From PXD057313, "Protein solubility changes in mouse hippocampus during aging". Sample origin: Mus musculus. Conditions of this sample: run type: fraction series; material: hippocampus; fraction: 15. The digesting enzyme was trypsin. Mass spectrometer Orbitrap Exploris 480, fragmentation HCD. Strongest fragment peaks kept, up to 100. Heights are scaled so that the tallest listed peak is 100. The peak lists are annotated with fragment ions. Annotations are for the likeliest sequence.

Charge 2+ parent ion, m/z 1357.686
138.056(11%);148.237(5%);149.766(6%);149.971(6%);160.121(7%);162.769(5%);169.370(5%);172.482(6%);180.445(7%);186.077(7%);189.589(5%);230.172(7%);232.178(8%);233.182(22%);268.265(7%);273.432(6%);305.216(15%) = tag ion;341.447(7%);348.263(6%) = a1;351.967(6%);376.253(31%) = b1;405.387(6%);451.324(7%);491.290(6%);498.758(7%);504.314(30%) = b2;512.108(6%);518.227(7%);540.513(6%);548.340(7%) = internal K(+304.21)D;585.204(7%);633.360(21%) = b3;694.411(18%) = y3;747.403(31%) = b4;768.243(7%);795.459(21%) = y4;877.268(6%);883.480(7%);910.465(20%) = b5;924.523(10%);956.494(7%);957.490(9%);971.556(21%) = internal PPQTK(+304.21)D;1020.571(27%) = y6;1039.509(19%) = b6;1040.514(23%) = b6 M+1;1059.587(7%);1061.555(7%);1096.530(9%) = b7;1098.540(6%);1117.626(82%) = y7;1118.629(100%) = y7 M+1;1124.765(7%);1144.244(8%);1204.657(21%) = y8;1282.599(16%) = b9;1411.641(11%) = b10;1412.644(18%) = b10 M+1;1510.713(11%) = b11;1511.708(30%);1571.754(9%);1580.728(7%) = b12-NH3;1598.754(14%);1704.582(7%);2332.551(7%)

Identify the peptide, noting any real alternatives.
1. (+304.21)-AQENYEGGEEVSPPQTK(+304.21)DQ: near certain

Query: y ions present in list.
y3, y4, y6, y7 and y8.